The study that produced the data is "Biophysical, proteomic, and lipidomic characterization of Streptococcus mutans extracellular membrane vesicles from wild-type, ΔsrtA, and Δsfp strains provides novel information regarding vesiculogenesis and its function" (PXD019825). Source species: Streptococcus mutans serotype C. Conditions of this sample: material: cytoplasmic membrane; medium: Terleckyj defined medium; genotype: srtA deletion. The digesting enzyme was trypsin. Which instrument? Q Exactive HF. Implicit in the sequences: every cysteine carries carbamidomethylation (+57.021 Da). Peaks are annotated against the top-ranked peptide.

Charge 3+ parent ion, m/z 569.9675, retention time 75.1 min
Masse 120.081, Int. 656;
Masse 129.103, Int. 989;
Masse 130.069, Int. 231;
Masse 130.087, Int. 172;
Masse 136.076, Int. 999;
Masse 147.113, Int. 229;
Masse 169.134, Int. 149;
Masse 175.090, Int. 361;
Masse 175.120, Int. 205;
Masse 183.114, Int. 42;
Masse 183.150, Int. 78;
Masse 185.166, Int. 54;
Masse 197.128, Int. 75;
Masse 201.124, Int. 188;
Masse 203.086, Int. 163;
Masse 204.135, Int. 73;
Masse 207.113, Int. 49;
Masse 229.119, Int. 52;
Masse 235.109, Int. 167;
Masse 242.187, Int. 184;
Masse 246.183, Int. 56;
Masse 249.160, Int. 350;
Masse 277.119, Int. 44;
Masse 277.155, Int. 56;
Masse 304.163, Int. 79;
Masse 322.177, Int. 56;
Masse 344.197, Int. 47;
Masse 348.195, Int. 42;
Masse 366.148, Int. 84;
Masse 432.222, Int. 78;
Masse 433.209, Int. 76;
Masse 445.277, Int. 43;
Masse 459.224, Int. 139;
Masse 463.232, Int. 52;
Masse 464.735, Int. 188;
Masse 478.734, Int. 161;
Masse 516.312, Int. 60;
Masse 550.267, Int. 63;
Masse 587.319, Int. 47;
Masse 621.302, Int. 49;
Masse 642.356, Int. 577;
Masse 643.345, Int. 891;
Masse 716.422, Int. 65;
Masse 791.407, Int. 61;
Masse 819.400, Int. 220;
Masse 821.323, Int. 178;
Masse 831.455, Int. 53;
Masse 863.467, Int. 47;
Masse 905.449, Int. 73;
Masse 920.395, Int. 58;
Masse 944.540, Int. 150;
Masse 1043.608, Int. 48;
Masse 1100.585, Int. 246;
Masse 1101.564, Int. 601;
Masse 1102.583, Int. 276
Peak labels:
y1+	175.120
y2+	304.163
y3+	433.209
y5+	643.345
y5++	322.177
y7+	905.449
y9+	1101.564
b2+	203.086
b3+	366.148
a2+	175.090
int PV-CO	169.134
int PV	197.128
int AY-CO	207.113
int AY	235.109
int LK	242.187
int YL-CO	249.160
int YL	277.155
int PVF	344.197
int AYL	348.195
int PVFD	459.224
Imm-F	120.081
Imm-Y	136.076
ID: MAYLKPVFDPIQ(deam)ER
Confidence: probable, 85%
Competing matches: MAYLKPVFDPIQER selected as M+1 - unlikely, 10%
The extra dalton could be deamidation or an isotope peak.
Calculated monoisotopic mass: 1706.8702 Da | Error: +6.1 ppm | Protein match: Membrane protein insertase YidC 2 (yidC2, Q8DSP8) | Position in protein: 94-107 | Order taken from the database: M1-A2, L4-K5, P6-V7, F8-D9, P10-I11